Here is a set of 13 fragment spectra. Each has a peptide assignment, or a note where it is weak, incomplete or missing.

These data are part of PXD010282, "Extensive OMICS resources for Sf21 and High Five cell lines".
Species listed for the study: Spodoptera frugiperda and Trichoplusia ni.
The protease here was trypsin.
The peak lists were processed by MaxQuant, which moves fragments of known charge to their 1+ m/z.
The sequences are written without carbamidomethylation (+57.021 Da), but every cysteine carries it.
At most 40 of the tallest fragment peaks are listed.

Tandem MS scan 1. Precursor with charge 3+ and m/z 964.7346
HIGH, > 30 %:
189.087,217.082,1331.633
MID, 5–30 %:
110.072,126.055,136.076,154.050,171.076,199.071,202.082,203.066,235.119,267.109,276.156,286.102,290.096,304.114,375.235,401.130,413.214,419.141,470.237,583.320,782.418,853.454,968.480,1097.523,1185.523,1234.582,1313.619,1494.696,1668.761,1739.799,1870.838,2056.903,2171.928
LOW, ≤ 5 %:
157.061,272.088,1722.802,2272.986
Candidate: SESDSNTDGEMASSYPHEDAAQLGHEK - very strong, 99%
Modified residues: none | Chemical formula: C116H174N34O51S | Precursor mass error: +1.1 ppm | Order taken from the database: S1-E2, S5-N6, G9-E10, A21-Q22, E26-K27
Ion assignments: 110.072 immonium H | 136.076 immonium Y | 189.087 a2 | 199.071 b2-H2O | 202.082 int. SN | 203.066 int. SD | 217.082 b2 | 235.119 int. PH | 267.109 int. HE | 272.088 int. SDS-H2O | 276.156 y2 | 286.102 b3-H2O | 290.096 int. SDS | 304.114 b3 | 401.130 b4-H2O | 413.214 y3 | 419.141 b4 | 470.237 y4 | 583.320 y5 | 782.418 y7 | 853.454 y8 | 968.480 y9 | 1097.523 y10 | 1234.582 y11 | 1313.619 y12-H2O | 1331.633 y12 | 1494.696 y13 | 1668.761 y15 | 1739.799 y16 | 1870.838 y17 | 2056.903 y19 | 2171.928 y20 | 2272.986 y21

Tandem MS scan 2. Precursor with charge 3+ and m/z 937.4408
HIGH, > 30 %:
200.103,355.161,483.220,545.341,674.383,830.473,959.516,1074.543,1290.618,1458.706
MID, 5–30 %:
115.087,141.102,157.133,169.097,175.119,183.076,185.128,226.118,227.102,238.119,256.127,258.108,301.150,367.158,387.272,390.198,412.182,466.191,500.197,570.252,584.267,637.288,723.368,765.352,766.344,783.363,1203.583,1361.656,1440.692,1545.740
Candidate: AQTPEQQPQEGASPASEDEGVEGTLVR - very strong, 99%
Modified residues: none | Chemical formula: C115H184N34O48 | Precursor mass error: +0.1 ppm | Order taken from the database: A1-Q2, P4-Q7, P8-A12, G20-V21, G23-T24, L25-V26
Ion assignments: 141.102 int. PA-CO | 169.097 int. PA | 175.119 y1 | 183.076 b2-NH3 | 200.103 b2 | 226.118 int. QP | 227.102 int. PE | 238.119 int. ASP-H2O | 256.127 int. ASP | 258.108 int. EQ | 301.150 b3 | 355.161 int. PEQ | 387.272 y3 | 412.182 int. PQEG | 483.220 int. PEQQ | 500.197 int. PASED | 545.341 y5 | 570.252 int. PQEGAS | 637.288 b6-H2O | 674.383 y6 | 765.352 b7-H2O | 766.344 b7-NH3 | 783.363 b7 | 830.473 y8 | 959.516 y9 | 1074.543 y10 | 1203.583 y11 | 1290.618 y12 | 1361.656 y13 | 1440.692 y14-H2O | 1458.706 y14 | 1545.740 y15

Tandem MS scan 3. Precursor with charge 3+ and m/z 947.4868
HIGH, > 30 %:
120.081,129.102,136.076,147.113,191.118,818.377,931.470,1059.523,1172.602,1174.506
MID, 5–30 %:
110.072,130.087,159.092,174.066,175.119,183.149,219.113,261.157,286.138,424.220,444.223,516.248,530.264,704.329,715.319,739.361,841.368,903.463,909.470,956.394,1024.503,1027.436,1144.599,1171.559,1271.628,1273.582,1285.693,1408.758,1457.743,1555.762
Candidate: RGETPYGGIQLIDGIVFDGLTDVYNK - very strong, 99%
Modified residues: none | Chemical formula: C128H198N32O41 | Precursor mass error: -0.2 ppm | Order taken from the database: R1-T4, P5-Y6, D13-G14, I15-V16, G19-L20, T21-V23
Ion assignments: 120.081 immonium F | 129.102 y1-H2O | 130.087 y1-NH3 | 136.076 immonium Y | 147.113 y1 | 261.157 y2 | 286.138 int. IDG | 424.220 y3 | 444.223 b4 | 530.264 b10(2+) | 704.329 b6 | 739.361 y6 | 818.377 b8 | 903.463 a9 | 909.470 y8 | 931.470 b9 | 1024.503 y9 | 1059.523 b10 | 1171.559 y10 | 1172.602 b11 | 1285.693 b12 | 1457.743 b14 | 1555.762 y14

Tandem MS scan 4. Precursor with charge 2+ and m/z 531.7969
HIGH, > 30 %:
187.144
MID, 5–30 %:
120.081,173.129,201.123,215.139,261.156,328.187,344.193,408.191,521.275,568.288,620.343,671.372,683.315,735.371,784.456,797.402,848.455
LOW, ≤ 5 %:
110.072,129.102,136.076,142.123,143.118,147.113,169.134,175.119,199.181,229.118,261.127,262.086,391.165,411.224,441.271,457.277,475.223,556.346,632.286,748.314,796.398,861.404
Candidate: TILDVLM[Oxidation]NK - very strong, 99%
Modified residues: oxidation on M7 | Chemical formula: C46H83N11O15S | Precursor mass error: +0.2 ppm | Order taken from the database: T1-I2
Ion assignments: 129.102 y1-H2O | 147.113 y1 | 187.144 a2 | 201.123 int. LD-CO | 215.139 b2 | 229.118 int. LD | 261.127 int. LM[Oxidation] | 261.156 y2 | 262.086 int. M[Oxidation]N | 328.187 int. LDV | 344.193 y3-CH4SO | 391.165 y3-NH3 | 408.191 y3 | 441.271 int. ILDV | 457.277 y4-CH4SO | 475.223 int. DVLM[Oxidation] | 521.275 y4 | 556.346 y5-CH4SO | 620.343 y5 | 671.372 y6-CH4SO | 735.371 y6 | 784.456 y7-CH4SO | 848.455 y7

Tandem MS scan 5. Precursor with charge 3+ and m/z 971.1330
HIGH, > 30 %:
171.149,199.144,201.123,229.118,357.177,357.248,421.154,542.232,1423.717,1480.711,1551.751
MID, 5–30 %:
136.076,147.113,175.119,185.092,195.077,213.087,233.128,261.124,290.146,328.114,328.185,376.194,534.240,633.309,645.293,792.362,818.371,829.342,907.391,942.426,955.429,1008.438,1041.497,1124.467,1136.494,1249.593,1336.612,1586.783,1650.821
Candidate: VVETDPSPYCIVAPDTVIHCEGDPIK - strong, 90%
Modified residues: only the fixed ones | Chemical formula: C127H199N31O43S2 | Precursor mass error: -0.3 ppm | Order taken from the database: T4-I11, P14-I18, C20-D23, P24-I25
Ion assignments: 136.076 immonium Y | 147.113 y1 | 171.149 a2 | 199.144 b2 | 328.185 b3 | 357.248 y3 | 421.154 int. PYC | 534.240 int. PYCI | 633.309 int. PYCIV | 818.371 y7 | 955.429 y8 | 1480.711 y13 | 1551.751 y14 | 1650.821 y15

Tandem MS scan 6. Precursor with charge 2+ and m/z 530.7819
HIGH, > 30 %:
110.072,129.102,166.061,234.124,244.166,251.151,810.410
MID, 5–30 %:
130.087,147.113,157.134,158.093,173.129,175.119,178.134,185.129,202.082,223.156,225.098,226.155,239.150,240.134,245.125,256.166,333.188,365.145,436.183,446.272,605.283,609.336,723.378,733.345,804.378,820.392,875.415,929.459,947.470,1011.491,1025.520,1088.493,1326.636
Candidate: LHSNYALSR - very strong, 98%
Modified residues: none | Chemical formula: C46H73N15O14 | Precursor mass error: +2.9 ppm | Order taken from the database: A6-S8
Ion assignments: 110.072 immonium H | 157.134 int. AL-CO | 158.093 y1-NH3 | 175.119 y1 | 185.129 int. AL | 202.082 int. SN | 223.156 a2 | 225.098 int. HS | 245.125 y2-NH3 | 251.151 b2 | 365.145 int. SNY | 436.183 int. SNYA | 446.272 y4 | 609.336 y5 | 723.378 y6 | 810.410 y7 | 929.459 y8-H2O | 947.470 y8

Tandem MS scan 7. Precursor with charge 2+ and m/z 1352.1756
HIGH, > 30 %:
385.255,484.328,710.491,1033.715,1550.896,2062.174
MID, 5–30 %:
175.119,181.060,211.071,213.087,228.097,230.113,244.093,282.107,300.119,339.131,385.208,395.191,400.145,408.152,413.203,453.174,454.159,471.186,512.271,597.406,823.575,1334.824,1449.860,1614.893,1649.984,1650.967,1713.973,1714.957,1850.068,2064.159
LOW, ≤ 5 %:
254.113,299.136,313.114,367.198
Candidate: unknown

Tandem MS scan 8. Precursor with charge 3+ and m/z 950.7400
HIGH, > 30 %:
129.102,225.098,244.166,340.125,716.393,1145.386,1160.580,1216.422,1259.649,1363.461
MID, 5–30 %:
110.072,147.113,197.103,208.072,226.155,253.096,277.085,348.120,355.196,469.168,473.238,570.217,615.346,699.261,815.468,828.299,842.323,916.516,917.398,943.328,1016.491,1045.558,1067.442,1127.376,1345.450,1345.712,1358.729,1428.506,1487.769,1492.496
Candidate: SHDETEEDSDAM[Oxidation]EVVDETVTNKEPK - very strong, 99%
Modified residues: oxidation on M12 | Chemical formula: C114H180N30O53S | Precursor mass error: -1.8 ppm | Order taken from the database: S1-H2, S9-D10, N21-E23
Ion assignments: 110.072 immonium H | 129.102 y1-H2O | 147.113 y1 | 197.103 a2 | 225.098 b2 | 226.155 y2-H2O | 244.166 y2 | 277.085 int. M[Oxidation]E | 340.125 b3 | 348.120 int. AM[Oxidation]E | 355.196 y3-H2O | 469.168 b4 | 473.238 int. TNKE | 570.217 b5 | 615.346 y5 | 699.261 b6 | 716.393 y6 | 815.468 y7 | 828.299 b7 | 916.516 y8 | 943.328 b8 | 1045.558 y9 | 1127.376 b10-H2O | 1145.386 b10 | 1160.580 y10 | 1216.422 b11 | 1259.649 y11 | 1345.450 b12-H2O | 1358.729 y12 | 1363.461 b12 | 1428.506 b13-CH4SO | 1487.769 y13 | 1492.496 b13

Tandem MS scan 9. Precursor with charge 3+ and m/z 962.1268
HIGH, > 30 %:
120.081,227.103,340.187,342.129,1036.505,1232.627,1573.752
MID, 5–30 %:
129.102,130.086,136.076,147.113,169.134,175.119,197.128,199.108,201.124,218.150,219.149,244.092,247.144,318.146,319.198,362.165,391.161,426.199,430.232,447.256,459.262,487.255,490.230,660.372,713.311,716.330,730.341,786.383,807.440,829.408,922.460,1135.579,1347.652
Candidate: FVDGAPEIFSTFPEDPVNDFNVQTAK - very strong, 99%
Modified residues: none | Chemical formula: C132H190N30O43 | Precursor mass error: -0.6 ppm | Order taken from the database: F1-V2, D3-A5, P6-E7, F9-F12, P13-E14, N21-V22
Ion assignments: 120.081 immonium F | 129.102 y1-H2O | 130.086 y1-NH3 | 147.113 y1 | 169.134 int. PV-CO | 197.128 int. PV | 199.108 int. PE-CO | 201.124 y2-NH3 | 218.150 y2 | 219.149 a2 | 227.103 int. PE | 244.092 int. DGA | 247.144 b2 | 319.198 y3 | 340.187 int. PEI | 342.129 int. PED | 426.199 int. DPVN | 430.232 y4-NH3 | 447.256 y4 | 487.255 int. PEIF | 490.230 b5 | 660.372 y6 | 716.330 b7 | 730.341 y13-NH3(2+) | 807.440 y7 | 829.408 b8 | 922.460 y8 | 1036.505 y9 | 1135.579 y10 | 1232.627 y11 | 1347.652 y12 | 1573.752 y14

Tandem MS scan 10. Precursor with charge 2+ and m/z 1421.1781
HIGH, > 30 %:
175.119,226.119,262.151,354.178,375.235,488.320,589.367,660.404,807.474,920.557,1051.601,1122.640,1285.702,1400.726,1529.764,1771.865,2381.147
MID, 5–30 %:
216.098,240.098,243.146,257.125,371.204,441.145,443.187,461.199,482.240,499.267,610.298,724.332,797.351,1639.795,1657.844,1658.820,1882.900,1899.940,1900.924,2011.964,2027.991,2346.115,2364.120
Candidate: SGSQTPQQQQNQEDYAMLFATLISR - very strong, 99%
Modified residues: none | Chemical formula: C120H189N35O43S | Precursor mass error: +0.6 ppm | Order taken from the database: S1-T5, P6-Q8, N11-Q12
Ion assignments: 175.119 y1 | 216.098 int. SQ | 226.119 int. PQ | 257.125 int. QQ | 262.151 y2 | 354.178 int. PQQ | 375.235 y3 | 443.187 b5-H2O | 461.199 b5 | 482.240 int. PQQQ | 488.320 y4 | 589.367 y5 | 610.298 int. PQQQQ | 660.404 y6 | 807.474 y7 | 920.557 y8 | 1051.601 y9 | 1122.640 y10 | 1285.702 y11 | 1400.726 y12 | 1529.764 y13 | 1771.865 y15 | 1882.900 y16-NH3 | 1899.940 y16 | 2027.991 y17 | 2364.120 y20-NH3 | 2381.147 y20

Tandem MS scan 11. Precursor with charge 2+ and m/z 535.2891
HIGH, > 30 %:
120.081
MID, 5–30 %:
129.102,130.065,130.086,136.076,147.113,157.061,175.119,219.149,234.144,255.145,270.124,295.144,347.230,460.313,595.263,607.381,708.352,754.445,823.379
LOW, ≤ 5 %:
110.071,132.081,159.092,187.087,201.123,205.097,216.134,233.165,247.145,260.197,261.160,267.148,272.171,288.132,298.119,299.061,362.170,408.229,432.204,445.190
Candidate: EWFFLLSK - very strong, 98%
Modified residues: none | Chemical formula: C55H76N10O12 | Precursor mass error: -0.7 ppm | Order taken from the database: E1-W2
Ion assignments: 120.081 immonium F | 129.102 y1-H2O | 130.086 y1-NH3 | 147.113 y1 | 159.092 immonium W | 201.123 int. LS | 216.134 y2-H2O | 233.165 int. FL-CO | 234.144 y2 | 261.160 int. FL | 267.148 int. FF-CO | 288.132 a2 | 295.144 int. FF | 298.119 b2-H2O | 347.230 y3 | 408.229 int. FFL | 445.190 b3-H2O | 460.313 y4 | 607.381 y5 | 754.445 y6

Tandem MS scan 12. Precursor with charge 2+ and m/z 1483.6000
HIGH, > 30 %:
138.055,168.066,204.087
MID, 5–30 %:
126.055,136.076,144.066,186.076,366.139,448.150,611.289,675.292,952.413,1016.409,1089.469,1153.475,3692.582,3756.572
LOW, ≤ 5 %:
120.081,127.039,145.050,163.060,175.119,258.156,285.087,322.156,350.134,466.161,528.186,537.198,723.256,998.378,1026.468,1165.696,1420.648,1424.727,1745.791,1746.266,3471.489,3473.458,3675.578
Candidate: unknown

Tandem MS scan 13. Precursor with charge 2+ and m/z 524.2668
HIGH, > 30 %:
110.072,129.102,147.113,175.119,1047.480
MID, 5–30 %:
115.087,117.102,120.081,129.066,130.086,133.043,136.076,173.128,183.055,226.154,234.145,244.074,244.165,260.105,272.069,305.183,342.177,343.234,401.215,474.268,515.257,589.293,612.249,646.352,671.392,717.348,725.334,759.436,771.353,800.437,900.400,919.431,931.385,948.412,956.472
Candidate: QCLNNIASK - strong, 95%
Modified residues: only the fixed ones | Chemical formula: C42H74N14O15S | Precursor mass error: +1.1 ppm | Order taken from the database: Q1-C2, N4-I6
Ion assignments: 129.102 y1-H2O | 130.086 y1-NH3 | 133.043 immonium C(cam) | 147.113 y1 | 234.145 y2 | 272.069 b2-NH3 | 305.183 y3 | 342.177 int. LNN | 515.257 p-H2O(2+) | 646.352 y6 | 725.334 b6-H2O | 759.436 y7